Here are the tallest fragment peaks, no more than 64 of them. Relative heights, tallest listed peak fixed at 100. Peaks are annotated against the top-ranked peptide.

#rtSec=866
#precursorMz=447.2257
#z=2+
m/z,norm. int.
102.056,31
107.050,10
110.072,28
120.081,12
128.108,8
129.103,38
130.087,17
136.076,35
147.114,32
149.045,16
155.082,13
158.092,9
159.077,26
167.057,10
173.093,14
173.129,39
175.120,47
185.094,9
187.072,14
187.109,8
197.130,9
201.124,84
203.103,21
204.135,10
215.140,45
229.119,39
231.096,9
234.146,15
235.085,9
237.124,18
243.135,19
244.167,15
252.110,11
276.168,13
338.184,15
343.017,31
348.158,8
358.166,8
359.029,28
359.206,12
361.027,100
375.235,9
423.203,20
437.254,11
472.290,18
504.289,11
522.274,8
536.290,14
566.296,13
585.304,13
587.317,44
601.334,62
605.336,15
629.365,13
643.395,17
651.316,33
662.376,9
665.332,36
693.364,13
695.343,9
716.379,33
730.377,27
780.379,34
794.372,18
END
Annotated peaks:
- y1+ +R, 175.120
- y3+ +TM(ox), 423.203
- y4+ +I, 536.290
- y5+ +E, 665.332
- y6+ +E, 794.372
- b2+ +VE, 229.119
- b3+ +E, 358.166
- y1-NH3+, 158.092
- y3-CH4SO+, 359.206
- y4-CH4SO+, 472.290
- y5-CH4SO+, 601.334
- y6-CH4SO+, 730.377
- a2+, 201.124
- immonium E, 102.056
Proposed peptide: VEEITM(ox)R
Match probability: 99%
Modifications: oxidation on M6
Calculated monoisotopic mass: 892.4324 Da
Error: +5.0 ppm
Intensity explained: 30%
Backbone bonds with an ion: 5 of 6
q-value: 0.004
Residues the ladder does not order: T5-M6

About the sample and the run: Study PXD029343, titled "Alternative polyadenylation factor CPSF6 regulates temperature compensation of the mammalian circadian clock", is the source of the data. Sample: Homo sapiens. Conditions of this sample: strain: U-2 OS; material: cells. The digest was prepared with trypsin. Instrument: Q Exactive HF (fragmentation by HCD).